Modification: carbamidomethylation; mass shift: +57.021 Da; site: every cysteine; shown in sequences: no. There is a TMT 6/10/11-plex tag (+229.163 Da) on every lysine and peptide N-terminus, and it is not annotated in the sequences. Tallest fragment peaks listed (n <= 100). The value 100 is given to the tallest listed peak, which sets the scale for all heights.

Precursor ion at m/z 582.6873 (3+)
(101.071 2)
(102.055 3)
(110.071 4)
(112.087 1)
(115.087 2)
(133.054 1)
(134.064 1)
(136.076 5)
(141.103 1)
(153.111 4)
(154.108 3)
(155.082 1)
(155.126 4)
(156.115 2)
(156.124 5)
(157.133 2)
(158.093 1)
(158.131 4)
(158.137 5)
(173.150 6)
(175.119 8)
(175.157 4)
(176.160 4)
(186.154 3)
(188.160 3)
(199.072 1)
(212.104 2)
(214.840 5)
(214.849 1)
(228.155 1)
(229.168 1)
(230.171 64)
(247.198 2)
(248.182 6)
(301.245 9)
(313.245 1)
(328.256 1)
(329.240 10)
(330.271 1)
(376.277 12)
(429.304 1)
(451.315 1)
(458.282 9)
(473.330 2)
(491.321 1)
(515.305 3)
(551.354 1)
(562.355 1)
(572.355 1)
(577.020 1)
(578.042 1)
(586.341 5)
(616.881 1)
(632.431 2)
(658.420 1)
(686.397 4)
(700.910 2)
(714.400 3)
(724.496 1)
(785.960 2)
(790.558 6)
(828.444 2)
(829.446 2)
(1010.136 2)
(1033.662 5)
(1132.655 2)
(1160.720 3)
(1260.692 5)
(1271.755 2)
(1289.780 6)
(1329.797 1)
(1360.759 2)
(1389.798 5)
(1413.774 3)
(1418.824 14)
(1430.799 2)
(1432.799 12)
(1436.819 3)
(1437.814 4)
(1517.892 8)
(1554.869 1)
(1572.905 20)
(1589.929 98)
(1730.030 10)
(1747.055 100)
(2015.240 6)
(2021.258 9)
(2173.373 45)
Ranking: {"VEGAQNQGKK": "very likely, 90%"}
Modified residues: only the fixed ones
Chemical formula: C67[13C]12H135N18[15N]3O22
Calculated monoisotopic mass: 1745.0404 Da
Precursor error: -0.2 ppm
Share of listed intensity explained: 22%
Bond coverage: 8 of 9
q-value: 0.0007
Taxon: Homo sapiens
Order not fixed by the main ion series: G8-K9
What each peak is: y1 at 376.28, y3 at 790.56, y6 at 1160.72, b1 at 329.24, b2 at 458.28, b3 at 515.31, b4 at 586.34, b5 at 714.40, b6 at 828.44, y6-NH3²⁺ at 572.36, y8-NH3 at 1271.76, a1 at 301.25, parent-NH3³⁺ at 577.02, imm(Q) at 101.07, imm(E) at 102.06, cleaved tag at 230.17

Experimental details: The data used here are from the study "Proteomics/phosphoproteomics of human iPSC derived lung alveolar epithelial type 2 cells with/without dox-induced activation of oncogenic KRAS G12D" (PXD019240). Sample organism: Homo sapiens. The sample: strain: iPSC line with NKX2-1 GFP and SFTPC tdTomato reporters; material: iPSC-derived alveolar epithelial type 2 cells; genotype: doxycycline-inducible KRAS G12D in AAVS1; extract: whole proteome; tmt mix: doxycycline vs vehicle. Digestion: trypsin. Data were collected on Q Exactive HF-X. The software merged each recognised isotope cluster into one peak at charge 1.